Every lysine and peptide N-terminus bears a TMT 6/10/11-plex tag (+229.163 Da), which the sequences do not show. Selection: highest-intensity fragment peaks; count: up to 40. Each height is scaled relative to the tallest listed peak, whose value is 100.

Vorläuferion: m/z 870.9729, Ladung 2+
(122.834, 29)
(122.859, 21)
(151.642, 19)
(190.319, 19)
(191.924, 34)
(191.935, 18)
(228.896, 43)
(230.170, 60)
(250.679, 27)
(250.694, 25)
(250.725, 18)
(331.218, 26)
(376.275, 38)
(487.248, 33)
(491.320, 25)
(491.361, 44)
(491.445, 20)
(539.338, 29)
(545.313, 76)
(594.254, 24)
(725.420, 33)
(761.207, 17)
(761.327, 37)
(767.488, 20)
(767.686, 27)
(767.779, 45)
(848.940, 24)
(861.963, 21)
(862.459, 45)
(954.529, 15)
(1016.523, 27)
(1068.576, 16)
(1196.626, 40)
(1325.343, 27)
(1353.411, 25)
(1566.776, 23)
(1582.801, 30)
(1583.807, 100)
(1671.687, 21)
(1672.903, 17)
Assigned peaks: [(376.275, "y1"), (539.338, "y2"), (725.420, "y3"), (954.529, "y6"), (1068.576, "y7"), (1196.626, "y8"), (331.218, "b1"), (545.313, "b3"), (1016.523, "b8"), (861.963, "precursor-H2O^2+"), (862.459, "precursor-NH3^2+"), (230.170, "whole tag")]
Candidate peptides:
  TVDQNGATWYK | 99%
Theoretical neutral mass: 1739.9248 Da; Error: +3.7 ppm; Explained intensity: 34%; Precursor neutral mass: 1739.931 Da; Residues whose order the peaks leave open: V2-D3, G6-T8

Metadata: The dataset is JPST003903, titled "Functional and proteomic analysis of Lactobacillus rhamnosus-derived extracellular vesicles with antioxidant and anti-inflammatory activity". Source species: Lacticaseibacillus rhamnosus. The sample: strain: BS-Pro-8 (KCTC 15876BP); material: bacterial vesicles (extracellular vesicles and cell-derived vesicles, pooled); method: TMT 6-plex, nano-LC C18, Orbitrap Exploris 480; tmt channels: extracellular vesicles and cell-derived vesicles. Protein cleavage by trypsin. Fragmentation | HCD.